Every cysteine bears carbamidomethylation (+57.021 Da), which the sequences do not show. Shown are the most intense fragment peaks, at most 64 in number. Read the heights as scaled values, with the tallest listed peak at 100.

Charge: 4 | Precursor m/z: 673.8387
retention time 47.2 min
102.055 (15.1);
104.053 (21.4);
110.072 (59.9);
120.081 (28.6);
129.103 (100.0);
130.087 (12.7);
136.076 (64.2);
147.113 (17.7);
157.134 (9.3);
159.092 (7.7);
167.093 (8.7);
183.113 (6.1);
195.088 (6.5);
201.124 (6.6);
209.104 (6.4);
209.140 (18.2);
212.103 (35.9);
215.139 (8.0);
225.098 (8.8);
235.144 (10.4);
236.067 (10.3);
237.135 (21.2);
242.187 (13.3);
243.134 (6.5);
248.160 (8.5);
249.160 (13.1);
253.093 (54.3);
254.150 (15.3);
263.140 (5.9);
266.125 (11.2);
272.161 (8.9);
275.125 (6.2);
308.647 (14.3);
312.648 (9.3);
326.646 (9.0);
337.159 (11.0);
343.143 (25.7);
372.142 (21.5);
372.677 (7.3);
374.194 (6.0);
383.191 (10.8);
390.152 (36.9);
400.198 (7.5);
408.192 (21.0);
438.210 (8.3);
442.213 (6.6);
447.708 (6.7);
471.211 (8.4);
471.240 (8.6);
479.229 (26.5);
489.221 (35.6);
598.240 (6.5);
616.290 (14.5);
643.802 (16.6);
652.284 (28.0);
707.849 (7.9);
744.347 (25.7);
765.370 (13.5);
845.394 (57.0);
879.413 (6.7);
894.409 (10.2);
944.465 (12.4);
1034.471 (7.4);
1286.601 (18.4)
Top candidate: DHHVYLEGTLLKPNMVTAGHACTK [almost certain]
Mods: only the fixed ones | Theoretical neutral mass: 2691.3261 Da | Organism: Mus musculus | Peptide ends: one end was not made by the enzyme
Peak labels: 129.103 y1-H2O; 136.076 immonium Y; 110.072 immonium H; 845.394 y8; 253.093 b2; 390.152 b3; 212.103 internal PN; 489.221 b4; 652.284 b5; 479.229 y4; 343.143 internal PNM; 744.347 y7; 372.142 b3-H2O; 104.053 immonium M; 237.135 internal HV; 408.192 y3; 1286.601 y12; 209.140 internal HV-CO; 147.113 y1; 643.802 y12^2; 254.150 internal GTL-H2O; 102.055 immonium E; 616.290 y5; 308.647 y5^2; 765.370 b6; 242.187 internal LK; 130.087 y1-NH3; 944.465 y9; 266.125 internal AGH; 337.159 y6^2; 383.191 b6^2; 235.144 internal VY-CO; 894.409 b7; 326.646 b5^2; 272.161 internal GTL; 225.098 a2; 167.093 internal GH-CO; 471.240 internal KPNM; 248.160 y2; 471.211 b4-H2O; 215.139 internal TL; 707.849 y13^2; 400.198 internal HVY; 1034.471 b9-H2O; 372.677 y7^2; 447.708 b7^2; 442.213 internal PNMV; 201.124 internal VT; 243.134 internal LE; 195.088 internal GH; 209.104 internal HA; 275.125 internal HH; 183.113 internal VT-H2O; 374.194 internal HHV; 263.140 internal VY

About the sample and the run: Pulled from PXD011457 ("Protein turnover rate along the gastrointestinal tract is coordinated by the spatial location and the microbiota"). Taxon: Mus musculus. The digesting enzyme was trypsin. For these spectra the fragmentation method was HCD.